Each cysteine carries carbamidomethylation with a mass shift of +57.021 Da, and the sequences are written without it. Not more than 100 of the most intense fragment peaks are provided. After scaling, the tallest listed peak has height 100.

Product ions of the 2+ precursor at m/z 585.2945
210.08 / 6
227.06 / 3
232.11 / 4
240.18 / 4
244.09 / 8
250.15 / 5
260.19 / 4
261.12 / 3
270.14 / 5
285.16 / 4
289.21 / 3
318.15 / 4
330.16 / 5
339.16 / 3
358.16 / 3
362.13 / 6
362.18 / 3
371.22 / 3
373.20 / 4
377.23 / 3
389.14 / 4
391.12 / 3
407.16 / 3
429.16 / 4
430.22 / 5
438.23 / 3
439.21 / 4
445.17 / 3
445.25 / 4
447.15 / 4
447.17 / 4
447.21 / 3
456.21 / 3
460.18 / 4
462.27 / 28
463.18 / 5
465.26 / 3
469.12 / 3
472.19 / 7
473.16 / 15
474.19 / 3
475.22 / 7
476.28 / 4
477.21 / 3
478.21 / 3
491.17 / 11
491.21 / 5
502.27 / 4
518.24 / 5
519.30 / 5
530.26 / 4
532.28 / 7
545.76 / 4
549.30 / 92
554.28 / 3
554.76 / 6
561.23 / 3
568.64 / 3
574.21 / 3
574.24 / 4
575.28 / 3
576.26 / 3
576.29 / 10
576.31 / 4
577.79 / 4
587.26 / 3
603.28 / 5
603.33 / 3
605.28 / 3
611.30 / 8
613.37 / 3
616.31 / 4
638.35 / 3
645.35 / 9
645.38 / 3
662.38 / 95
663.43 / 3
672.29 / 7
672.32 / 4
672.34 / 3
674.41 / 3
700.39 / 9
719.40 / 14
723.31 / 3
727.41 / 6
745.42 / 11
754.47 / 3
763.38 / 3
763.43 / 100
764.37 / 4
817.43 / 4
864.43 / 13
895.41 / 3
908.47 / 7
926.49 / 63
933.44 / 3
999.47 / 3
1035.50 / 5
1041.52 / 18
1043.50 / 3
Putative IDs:
- QDYTLSSSLR (almost certain)
Modifications: none; Molecular formula: C49H80N14O19; Mass error: +1.7 ppm; Matched intensity: 57%; Neutral mass: 1168.574 Da; Stretches of unproven order: S7-R10
Peak annotations: 763.43 is y7, 662.38 is y6, 549.30 is y5, 926.49 is y8, 462.27 is y4, 1041.52 is y9, 745.42 is y7-H2O, 491.17 is b4-NH3, 576.29 is prec-H2O²⁺, 645.35 is y6-NH3, 244.09 is b2, 532.28 is y5-NH3, 908.47 is y8-H2O, 603.28 is b5-H2O, 389.14 is b3-H2O, 227.06 is b2-NH3, 407.16 is b3

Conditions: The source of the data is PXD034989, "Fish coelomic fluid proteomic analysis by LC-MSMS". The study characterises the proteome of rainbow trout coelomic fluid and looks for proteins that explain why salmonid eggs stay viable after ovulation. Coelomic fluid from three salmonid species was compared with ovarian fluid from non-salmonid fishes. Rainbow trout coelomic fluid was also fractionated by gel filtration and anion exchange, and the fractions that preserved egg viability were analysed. Protease: trypsin. Spectra were acquired on timsTOF Pro.